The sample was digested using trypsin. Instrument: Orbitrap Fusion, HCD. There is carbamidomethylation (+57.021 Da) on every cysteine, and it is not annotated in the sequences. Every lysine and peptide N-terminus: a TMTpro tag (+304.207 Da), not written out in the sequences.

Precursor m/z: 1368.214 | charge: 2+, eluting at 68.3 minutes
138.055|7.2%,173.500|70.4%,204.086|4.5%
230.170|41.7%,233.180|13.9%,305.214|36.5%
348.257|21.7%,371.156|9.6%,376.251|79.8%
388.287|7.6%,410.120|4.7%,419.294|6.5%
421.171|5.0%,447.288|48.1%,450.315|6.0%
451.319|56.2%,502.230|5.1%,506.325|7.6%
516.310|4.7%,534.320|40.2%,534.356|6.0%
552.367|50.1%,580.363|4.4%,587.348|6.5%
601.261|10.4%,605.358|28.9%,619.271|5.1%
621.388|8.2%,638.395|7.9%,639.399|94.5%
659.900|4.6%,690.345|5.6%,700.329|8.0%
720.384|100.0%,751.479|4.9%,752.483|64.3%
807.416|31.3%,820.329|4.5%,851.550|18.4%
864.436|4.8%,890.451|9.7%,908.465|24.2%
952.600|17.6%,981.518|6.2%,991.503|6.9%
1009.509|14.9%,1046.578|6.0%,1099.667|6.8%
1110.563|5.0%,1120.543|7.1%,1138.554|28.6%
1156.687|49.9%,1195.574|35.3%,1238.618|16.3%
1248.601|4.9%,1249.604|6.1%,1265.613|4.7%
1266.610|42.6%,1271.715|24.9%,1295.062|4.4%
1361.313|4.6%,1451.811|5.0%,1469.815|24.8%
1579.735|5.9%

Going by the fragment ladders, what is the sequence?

Precursor (2+) at m/z 1368.214: neutral mass 2734.413 Da.

y ions: C-terminus first, starting mass water plus a proton (19.018):
y1 451.319: +432.301 = K(+304.21)
y2 552.367: +101.048 = T
y3 639.399: +87.032 = S
y4 752.483: +113.084 = L/I
y5 851.550: +99.067 = V
y6 952.600: +101.050 = T
y7 1099.667: +147.067 = F
y8 1156.687: +57.020 = G
y9 1271.715: +115.028 = D
y11 1469.815: +198.100 = possibly P + T
Gap from the last y ion to MH+: 1265.61 = an open gap

Series: b; read from: N-terminus; start: a proton (1.007):
b1 376.251: +375.244 = A with the terminal +304.21
b2 447.288: +71.037 = A
b3 534.320: +87.032 = S
b4 605.358: +71.038 = A
b5 720.384: +115.026 = D
b6 807.416: +87.032 = S
b7 908.465: +101.049 = T
b8 1009.509: +101.044 = T
b9 1138.554: +129.045 = E
b10 1195.574: +57.020 = G
b11 1266.610: +71.036 = A
b? 1579.735: +313.125 = an open gap

So far the sequence reads AASADSTTEGA<198.100>DGFTVLSTK, with masses in place of the unread parts. L = Leu or Ile.

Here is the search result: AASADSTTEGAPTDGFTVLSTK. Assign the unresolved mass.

198.100 Da is PT, whose residues add up to 198.100.
Total: 2734.416 Da calculated, 2734.413 Da from the precursor.

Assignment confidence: 0.99
Matched peaks: b5 720.384, y3 639.399, b1 376.251, y4 752.483, y1 451.319, y2 552.367, y8 1156.687, b2 447.288, b11 1266.610, b3 534.320, whole tag 305.214, b10 1195.574, b6 807.416, b4 605.358, b9 1138.554, y9 1271.715, y11 1469.815, b7 908.465, a1 348.257, y5 851.550, y6 952.600, a11 1238.618, b8 1009.509, b7-H2O 890.451, int(PTDG) 371.156, y3-H2O 621.388, a3 506.325, b9-H2O 1120.543, b8-H2O 991.503, y7 1099.667, b4-H2O 587.348, a2 419.294, a8 981.518, b11-H2O 13C 1249.604, y2-H2O 534.356, b14 1579.735, int(PTDGFT) 619.271, int(TDGF) 421.171, y11-H2O 1451.811, a9 1110.563, b11-H2O 1248.601, b3-H2O 516.310